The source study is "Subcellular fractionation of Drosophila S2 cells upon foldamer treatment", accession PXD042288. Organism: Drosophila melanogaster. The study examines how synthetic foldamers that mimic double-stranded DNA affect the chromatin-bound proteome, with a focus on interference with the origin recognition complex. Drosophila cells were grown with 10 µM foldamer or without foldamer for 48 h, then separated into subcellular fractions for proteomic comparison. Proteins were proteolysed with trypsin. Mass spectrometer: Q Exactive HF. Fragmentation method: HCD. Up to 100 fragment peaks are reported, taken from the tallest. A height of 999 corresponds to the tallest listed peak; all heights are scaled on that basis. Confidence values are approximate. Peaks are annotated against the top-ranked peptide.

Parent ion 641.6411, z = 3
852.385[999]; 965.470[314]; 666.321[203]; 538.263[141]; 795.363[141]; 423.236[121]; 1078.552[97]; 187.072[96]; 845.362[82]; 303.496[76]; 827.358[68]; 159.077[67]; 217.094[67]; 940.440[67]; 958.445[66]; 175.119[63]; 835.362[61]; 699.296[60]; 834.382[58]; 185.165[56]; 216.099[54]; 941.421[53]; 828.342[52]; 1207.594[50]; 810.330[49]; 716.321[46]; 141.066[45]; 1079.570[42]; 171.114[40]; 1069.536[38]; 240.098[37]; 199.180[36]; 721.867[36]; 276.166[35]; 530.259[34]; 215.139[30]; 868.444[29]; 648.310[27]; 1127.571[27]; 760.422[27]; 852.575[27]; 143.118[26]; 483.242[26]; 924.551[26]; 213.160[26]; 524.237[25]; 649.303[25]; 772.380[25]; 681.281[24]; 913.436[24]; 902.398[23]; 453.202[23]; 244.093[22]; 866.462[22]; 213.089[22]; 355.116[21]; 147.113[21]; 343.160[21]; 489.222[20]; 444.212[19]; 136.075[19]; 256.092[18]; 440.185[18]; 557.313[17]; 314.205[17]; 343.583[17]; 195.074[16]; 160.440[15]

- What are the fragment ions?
  143.118 (internal IG-CO), 159.077 (a2), 171.114 (internal IG), 175.119 (y1), 187.072 (b2), 216.099 (internal SQ), 244.093 (internal QD), 256.092 (b3-H2O), 276.166 (y2), 343.160 (internal NVE), 423.236 (y3), 444.212 (internal TNVE), 483.242 (y8++), 538.263 (y4), 648.310 (y5-H2O), 666.321 (y5), 699.296 (b7-NH3), 716.321 (b7), 795.363 (y6), 827.358 (b8-H2O), 828.342 (b8-NH3), 834.382 (y7-H2O), 835.362 (y7-NH3), 845.362 (b8), 852.385 (y7), 940.440 (b9-H2O), 941.421 (b9-NH3), 958.445 (b9), 965.470 (y8), 1078.552 (y9), 1207.594 (y10)

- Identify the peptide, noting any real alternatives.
  GESQTNVEIIGEQDFTR
P(correct): 99%
Next best: none

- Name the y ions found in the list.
  y1, y2, y3, y4, y5, y6, y7, y8, y9 and y10.

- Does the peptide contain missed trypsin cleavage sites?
  It has none.

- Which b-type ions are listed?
  b2, b7, b8 and b9.